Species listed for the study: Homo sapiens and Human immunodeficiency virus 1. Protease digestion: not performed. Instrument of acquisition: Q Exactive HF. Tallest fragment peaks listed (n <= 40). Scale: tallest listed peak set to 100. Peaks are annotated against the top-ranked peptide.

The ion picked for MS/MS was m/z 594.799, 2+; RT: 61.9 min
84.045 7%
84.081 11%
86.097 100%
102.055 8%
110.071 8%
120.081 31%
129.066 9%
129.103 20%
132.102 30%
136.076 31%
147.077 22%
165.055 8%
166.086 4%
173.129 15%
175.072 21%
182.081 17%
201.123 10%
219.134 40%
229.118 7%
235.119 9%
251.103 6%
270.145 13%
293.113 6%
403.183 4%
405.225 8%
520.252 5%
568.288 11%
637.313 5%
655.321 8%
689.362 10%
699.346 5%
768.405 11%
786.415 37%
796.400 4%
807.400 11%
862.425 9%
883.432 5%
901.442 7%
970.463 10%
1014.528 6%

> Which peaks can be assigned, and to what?
y1 +L 132.102 | y2 +S 219.134 | y6 689.362 | y7 +P 786.415 | y8 +D 901.442 | y9 +I 1014.528 | b2 +SS 175.072 | b4 +ID 403.183 | b8 807.400 | b9 +Y 970.463 | y2-H2O 201.123 | y7-H2O 768.405 | y8-H2O 883.432 | b3-H2O 270.145 | b10-H2O++ 520.252 | a2 147.077 | int(ID) 229.118 | int(PH) 235.119 | int(YS) 251.103 | int(PHGL) 405.225 | int(PHGLY) 568.288 | int(PHGLYS) 655.321 | imm(L/I) 86.097 | imm(H) 110.071 | imm(Y) 136.076

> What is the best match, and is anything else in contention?
SSIDPHGLYSL
Reliability: confident

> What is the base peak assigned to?
Peak at m/z 86.097, assigned imm(L/I): the immonium ion of leucine or isoleucine.

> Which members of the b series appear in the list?
b2, b4, b8 and b9.

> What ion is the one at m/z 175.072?
m/z 175.072 is labelled b2, which refers to the first 2 residues (SS), charge 1+.